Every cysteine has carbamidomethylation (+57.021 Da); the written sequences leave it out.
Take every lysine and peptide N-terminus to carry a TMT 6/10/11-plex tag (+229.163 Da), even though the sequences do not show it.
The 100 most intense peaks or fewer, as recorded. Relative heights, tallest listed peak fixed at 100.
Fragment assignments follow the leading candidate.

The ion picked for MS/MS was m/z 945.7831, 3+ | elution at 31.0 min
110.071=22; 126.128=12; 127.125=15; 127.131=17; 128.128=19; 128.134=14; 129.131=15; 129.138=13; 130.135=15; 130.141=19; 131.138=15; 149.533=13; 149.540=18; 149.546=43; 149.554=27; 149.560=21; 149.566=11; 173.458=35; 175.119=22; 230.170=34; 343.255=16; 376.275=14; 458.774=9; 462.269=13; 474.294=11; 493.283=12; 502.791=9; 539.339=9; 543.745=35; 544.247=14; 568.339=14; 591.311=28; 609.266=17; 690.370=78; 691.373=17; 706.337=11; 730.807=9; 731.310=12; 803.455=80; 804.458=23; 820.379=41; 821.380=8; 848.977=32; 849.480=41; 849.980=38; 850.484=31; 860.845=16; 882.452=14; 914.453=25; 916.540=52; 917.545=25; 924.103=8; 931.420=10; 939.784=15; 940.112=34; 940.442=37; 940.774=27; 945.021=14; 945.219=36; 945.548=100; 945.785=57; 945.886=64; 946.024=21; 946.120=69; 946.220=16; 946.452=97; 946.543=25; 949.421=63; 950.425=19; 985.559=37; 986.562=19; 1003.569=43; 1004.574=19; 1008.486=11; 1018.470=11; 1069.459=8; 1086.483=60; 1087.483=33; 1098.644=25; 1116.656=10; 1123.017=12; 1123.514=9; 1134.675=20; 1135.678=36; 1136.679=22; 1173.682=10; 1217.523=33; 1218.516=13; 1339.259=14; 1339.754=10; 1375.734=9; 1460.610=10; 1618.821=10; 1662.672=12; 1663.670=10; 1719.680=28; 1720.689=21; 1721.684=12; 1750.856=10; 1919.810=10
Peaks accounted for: 175.119 [y1]; 462.269 [y4]; 591.311 [y5]; 706.337 [y6]; 820.379 [y7]; 949.421 [y8]; 1086.483 [y9]; 543.745 [y9 2+]; 1217.523 [y10]; 609.266 [y10 2+]; 1460.610 [y12]; 730.807 [y12 2+]; 1662.672 [y14]; 1719.680 [y15]; 1919.810 [y17]; 343.255 [b1]; 474.294 [b2]; 690.370 [b4]; 803.455 [b5]; 916.540 [b6]; 1003.569 [b7]; 1116.656 [b8]; 1173.682 [b9]; 1375.734 [b11]; 1618.821 [b13]; 1008.486 [b16 2+]; 1123.017 [b18 2+]; 931.420 [y8-H2O]; 1069.459 [y9-NH3]; 985.559 [b7-H2O]; 1098.644 [b8-H2O]; 939.784 [precursor-H2O 3+]; 940.112 [precursor-NH3 3+]; 945.785 [precursor 3+]; 110.071 [imm H]; 230.170 [intact tag]; 126.128 [reporter]; 127.125 [reporter]; 127.131 [reporter]; 128.128 [reporter]; 128.134 [reporter]; 129.131 [reporter]; 129.138 [reporter]; 130.135 [reporter]; 130.141 [reporter]; 131.138 [reporter]; 544.247 [y9 2+ 13C]; 691.373 [b4 13C]; 731.310 [y12 2+ 13C]; 804.458 [b5 13C]; 821.380 [y7 13C]; 917.545 [b6 13C]; 940.442 [precursor-NH3 3+ 13C]; 940.774 [precursor-NH3 3+ 13C2]; 946.120 [precursor 3+ 13C]; 946.452 [precursor 3+ 13C2]; 950.425 [y8 13C]; 986.562 [b7-H2O 13C]; 1004.574 [b7 13C]; 1087.483 [y9 13C]; 1123.514 [b18 2+ 13C]; 1218.516 [y10 13C]; 1663.670 [y14 13C]; 1720.689 [y15 13C]; 1721.684 [y15 13C2]
Candidates:
1. IMTDIISIGSDNEMHENDESVTR, 0.99
Modified residues: only the fixed ones
Chemical formula: C113[13C]4H192N31[15N]O45S2
Error: +0.3 ppm
Bond coverage: 17 of 22
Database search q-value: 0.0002
Protein's organism: Homo sapiens
Precursor neutral mass: 2834.327 Da
Residues the ladder does not order: T3-D4, S10-D11, N12-E13, S20-T22

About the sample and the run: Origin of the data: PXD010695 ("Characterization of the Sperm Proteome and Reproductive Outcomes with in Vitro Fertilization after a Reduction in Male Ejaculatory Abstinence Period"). The sample under study is from Homo sapiens. Sample conditions: material: sperm from semen; clinical group: normal. Proteolytic enzyme: trypsin. Instrument: Orbitrap Fusion; fragmentation: HCD.